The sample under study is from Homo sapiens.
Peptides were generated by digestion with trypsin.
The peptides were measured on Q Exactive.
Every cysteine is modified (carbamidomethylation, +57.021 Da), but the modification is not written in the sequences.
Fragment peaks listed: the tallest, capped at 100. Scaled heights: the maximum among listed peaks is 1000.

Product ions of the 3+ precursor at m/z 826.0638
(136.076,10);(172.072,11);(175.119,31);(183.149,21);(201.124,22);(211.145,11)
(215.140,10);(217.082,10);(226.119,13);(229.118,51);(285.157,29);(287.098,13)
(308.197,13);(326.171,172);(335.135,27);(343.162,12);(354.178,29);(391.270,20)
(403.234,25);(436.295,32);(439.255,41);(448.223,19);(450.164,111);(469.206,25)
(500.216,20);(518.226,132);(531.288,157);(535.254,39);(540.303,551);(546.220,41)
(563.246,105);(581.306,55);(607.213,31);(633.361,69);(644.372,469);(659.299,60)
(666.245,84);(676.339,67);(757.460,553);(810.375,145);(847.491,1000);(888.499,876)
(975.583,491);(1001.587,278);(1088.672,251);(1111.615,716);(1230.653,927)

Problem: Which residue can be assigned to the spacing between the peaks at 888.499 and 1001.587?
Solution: For a gap of 113.088, the match is leucine or isoleucine (L/I), with residue mass 113.084.

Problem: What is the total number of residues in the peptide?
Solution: 21 residues long.

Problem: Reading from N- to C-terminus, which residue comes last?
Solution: Arginine (R)

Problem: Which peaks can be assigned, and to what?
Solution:
175.119,y1
403.234,y3
531.288,y4
644.372,y5
757.460,y6
888.499,y7
1001.587,y8
1230.653,y10
217.082,b2
666.245,b6
172.072,internal-NG
201.124,internal-DL-CO
226.119,internal-PQ
229.118,internal-DL
335.135,internal-NGY
343.162,internal-LND
354.178,internal-PQQ
450.164,internal-NGYD
469.206,internal-DPQQ
581.306,internal-PQQNL
136.076,Imm-Y

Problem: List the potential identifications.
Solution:
1) SENGYDPQQNLNDLMLLQLDR (confidence 0.99)

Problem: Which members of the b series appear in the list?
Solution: b2 and b6.